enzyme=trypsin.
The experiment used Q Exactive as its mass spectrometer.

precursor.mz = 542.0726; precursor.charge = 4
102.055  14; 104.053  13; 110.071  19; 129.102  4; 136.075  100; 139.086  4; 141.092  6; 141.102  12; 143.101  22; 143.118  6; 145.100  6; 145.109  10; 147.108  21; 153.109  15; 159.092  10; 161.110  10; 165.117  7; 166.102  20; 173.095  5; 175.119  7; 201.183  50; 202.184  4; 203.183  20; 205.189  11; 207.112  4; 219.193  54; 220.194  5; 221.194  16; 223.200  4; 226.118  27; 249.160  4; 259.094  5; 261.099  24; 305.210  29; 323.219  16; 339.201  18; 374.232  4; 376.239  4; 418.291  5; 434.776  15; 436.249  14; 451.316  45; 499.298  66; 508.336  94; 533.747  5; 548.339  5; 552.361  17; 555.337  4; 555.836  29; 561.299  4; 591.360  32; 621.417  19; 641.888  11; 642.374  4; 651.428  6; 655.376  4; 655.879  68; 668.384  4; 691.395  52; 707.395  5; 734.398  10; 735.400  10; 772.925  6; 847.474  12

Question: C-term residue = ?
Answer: The residue is lysine (K).

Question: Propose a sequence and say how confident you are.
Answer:
  [iTRAQ8plex]-MK[iTRAQ8plex]EIAEAYLGK[iTRAQ8plex] | high

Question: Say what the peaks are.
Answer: imm. Y at 136.075 | y2 at 508.336 | b6++ at 655.879 | b3++ at 499.298 | b7++ at 691.395 | y1 at 451.316 | b5++ at 591.360 | b4++ at 555.836 | tag ion at 305.210 | y3 at 621.417 | b2++ at 434.776 | imm. E at 102.055 | b1 at 436.249 | imm. M at 104.053 | b8++ at 772.925